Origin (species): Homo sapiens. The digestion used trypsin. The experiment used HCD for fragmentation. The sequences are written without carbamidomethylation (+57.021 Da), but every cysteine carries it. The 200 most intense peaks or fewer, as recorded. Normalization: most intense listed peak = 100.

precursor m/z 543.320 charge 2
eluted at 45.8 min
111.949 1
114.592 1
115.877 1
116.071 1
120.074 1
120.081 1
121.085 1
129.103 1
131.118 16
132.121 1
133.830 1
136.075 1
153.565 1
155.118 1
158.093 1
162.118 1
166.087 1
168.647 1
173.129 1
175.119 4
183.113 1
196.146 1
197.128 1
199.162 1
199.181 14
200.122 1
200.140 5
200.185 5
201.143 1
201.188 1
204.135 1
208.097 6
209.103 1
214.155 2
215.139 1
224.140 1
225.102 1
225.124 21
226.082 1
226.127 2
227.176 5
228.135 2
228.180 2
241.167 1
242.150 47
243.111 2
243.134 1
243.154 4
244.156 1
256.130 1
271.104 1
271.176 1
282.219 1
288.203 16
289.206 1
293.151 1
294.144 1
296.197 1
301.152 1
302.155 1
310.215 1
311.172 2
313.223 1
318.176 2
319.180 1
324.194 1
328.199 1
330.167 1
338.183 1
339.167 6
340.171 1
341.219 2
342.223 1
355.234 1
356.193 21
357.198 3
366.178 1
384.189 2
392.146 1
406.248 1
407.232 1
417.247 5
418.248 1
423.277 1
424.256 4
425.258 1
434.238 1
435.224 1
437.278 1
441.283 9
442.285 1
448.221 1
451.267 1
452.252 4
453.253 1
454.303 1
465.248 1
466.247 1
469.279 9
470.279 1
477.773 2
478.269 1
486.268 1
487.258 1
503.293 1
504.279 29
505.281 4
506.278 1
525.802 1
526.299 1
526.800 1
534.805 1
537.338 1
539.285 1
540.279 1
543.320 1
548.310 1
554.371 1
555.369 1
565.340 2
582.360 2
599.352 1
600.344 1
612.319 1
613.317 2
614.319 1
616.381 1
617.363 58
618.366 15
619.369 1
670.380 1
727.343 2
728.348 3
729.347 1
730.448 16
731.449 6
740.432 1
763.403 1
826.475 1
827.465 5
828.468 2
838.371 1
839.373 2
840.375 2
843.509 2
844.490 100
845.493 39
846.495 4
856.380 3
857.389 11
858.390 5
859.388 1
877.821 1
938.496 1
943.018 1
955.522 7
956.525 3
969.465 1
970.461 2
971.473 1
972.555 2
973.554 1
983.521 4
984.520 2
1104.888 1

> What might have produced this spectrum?
LQNILSQ(deam)LR - 99%

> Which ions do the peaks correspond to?
175.119	y1 +R
288.203	y2 +L
417.247	y3 +Q(deam)
504.279	y4 +S
617.363	y5 +L
730.448	y6 +I
844.490	y7 +N
972.555	y8 +Q
242.150	b2 +LQ
356.193	b3 +N
469.279	b4 +I
582.360	b5 +L
158.093	y1-NH3
271.176	y2-NH3
486.268	y4-H2O
599.352	y5-H2O
826.475	y7-H2O
827.465	y7-NH3
955.522	y8-NH3
477.773	y8-H2O++
224.140	b2-H2O
225.124	b2-NH3
338.183	b3-H2O
339.167	b3-NH3
451.267	b4-H2O
452.252	b4-NH3
565.340	b5-NH3
214.155	a2
328.199	a3
441.283	a4
554.371	a5
534.805	p-NH3++
543.320	p++
199.181	IL-CO internal
200.140	NI-CO internal
215.139	Q(deam)L-CO internal
227.176	IL internal
228.135	NI internal
243.111	QN internal
243.134	Q(deam)L internal
330.167	LSQ(deam) internal
341.219	NIL internal
200.185	IL-CO internal isotope
201.143	NI-CO internal isotope
201.188	IL-CO internal 2nd isotope
226.127	b2-NH3 isotope
228.180	IL internal isotope
243.154	b2 isotope
244.156	b2 2nd isotope
289.206	y2 isotope
340.171	b3-NH3 isotope
342.223	NIL internal isotope
357.198	b3 isotope
418.248	y3 isotope
442.285	a4 isotope
453.253	b4-NH3 isotope
470.279	b4 isotope
505.281	y4 isotope
555.369	a5 isotope
618.366	y5 isotope
619.369	y5 2nd isotope
731.449	y6 isotope
828.468	y7-NH3 isotope
845.493	y7 isotope
846.495	y7 2nd isotope
956.525	y8-NH3 isotope
973.554	y8 isotope

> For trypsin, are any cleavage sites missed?
No missed cleavages.